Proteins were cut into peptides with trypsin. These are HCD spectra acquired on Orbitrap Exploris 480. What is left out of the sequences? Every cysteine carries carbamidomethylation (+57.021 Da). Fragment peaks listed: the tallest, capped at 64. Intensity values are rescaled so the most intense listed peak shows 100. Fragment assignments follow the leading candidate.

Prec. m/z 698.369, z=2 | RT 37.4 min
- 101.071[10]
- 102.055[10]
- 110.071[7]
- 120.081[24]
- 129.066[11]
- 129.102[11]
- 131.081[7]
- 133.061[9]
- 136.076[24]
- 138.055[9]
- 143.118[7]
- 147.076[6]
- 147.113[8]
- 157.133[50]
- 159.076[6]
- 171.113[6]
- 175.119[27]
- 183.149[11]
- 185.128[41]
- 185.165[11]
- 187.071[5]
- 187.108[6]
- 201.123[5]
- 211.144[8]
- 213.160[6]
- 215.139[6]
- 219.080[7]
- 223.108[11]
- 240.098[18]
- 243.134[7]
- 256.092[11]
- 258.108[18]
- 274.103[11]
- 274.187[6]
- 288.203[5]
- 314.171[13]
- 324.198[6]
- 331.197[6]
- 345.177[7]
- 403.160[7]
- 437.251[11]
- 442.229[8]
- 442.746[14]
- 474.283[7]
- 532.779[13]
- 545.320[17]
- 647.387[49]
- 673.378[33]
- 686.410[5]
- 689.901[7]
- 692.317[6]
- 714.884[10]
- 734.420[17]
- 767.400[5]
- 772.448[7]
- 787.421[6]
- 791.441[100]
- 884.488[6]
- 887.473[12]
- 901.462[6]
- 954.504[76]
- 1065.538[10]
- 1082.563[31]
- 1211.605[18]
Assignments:
m/z 175.119: y1+ +R
m/z 274.187: y2+ +V
m/z 437.251: y3+ +Y
m/z 647.387: y5+ +PI
m/z 734.420: y6+ +S
m/z 791.441: y7+ +G
m/z 954.504: y8+ +Y
m/z 1082.563: y9+ +Q
m/z 1211.605: y10+ +E
m/z 185.128: b2+ +AL
m/z 314.171: b3+ +E
m/z 442.229: b4+ +Q
m/z 1065.538: y9-NH3+
m/z 532.779: y9-H2O++
m/z 157.133: a2+
m/z 183.149: int(PI-CO)
m/z 211.144: int(PI)
m/z 215.139: int(LE-CO)
m/z 240.098: int(EQ-H2O)
m/z 243.134: int(LE)
m/z 258.108: int(EQ)
m/z 101.071: immonium Q
m/z 102.055: immonium E
m/z 136.076: immonium Y
Possible identities:
1) ALEQYGSPIYVR - 0.99
Modified residues: none; Calculated monoisotopic mass: 1394.7194 Da; Backbone bonds with an ion: 9 of 11; Species: Streptomyces albidoflavus; Residues the ladder does not order: A1-L2, P8-I9